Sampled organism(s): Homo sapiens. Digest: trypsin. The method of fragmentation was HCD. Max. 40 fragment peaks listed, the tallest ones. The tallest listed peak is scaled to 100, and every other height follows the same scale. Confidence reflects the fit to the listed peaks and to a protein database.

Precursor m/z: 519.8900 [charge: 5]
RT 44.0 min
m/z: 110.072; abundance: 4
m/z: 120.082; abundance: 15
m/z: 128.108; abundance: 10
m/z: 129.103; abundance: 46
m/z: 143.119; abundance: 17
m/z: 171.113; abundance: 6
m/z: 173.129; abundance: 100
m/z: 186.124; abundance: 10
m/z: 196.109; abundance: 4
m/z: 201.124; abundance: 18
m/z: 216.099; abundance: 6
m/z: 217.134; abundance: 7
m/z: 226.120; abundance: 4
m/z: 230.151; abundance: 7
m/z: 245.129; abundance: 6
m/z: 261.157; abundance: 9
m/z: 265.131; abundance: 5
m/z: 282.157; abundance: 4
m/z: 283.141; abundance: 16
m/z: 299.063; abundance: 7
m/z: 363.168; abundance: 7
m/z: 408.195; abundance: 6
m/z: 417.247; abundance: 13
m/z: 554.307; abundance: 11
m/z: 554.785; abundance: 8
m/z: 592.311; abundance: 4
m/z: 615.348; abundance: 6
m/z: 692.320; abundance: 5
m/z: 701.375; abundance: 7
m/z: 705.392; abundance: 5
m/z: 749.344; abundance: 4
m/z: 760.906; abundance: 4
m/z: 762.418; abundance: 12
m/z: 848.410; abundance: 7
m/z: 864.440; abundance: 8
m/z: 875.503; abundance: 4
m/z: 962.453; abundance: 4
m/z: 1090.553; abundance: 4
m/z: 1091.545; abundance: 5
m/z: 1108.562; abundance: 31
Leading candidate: TVAVTKSQFLINGKPFYFHGVNK [strong, 90%]
PTMs: none
Precursor mass error: +4.9 ppm
Matched intensity: 79%
Protein: Beta-glucuronidase (GUSB, P08236)
Protein positions: 328-350
Ion assignments: 110.072 imm H, 120.082 imm F, 129.103 y1-H2O, 143.119 internal VA-CO, 171.113 internal VA, 173.129 a2, 186.124 internal GK, 201.124 b2, 216.099 internal SQ, 217.134 internal PF-CO, 230.151 internal TK, 245.129 internal PF, 261.157 y2, 363.168 internal SQF, 408.195 internal PFY, 417.247 y4, 554.307 y5, 554.785 y9(2+), 692.320 internal PFYFH, 701.375 y6, 749.344 internal PFYFHG, 760.906 y13(2+), 864.440 y7, 1091.545 y9-NH3, 1108.562 y9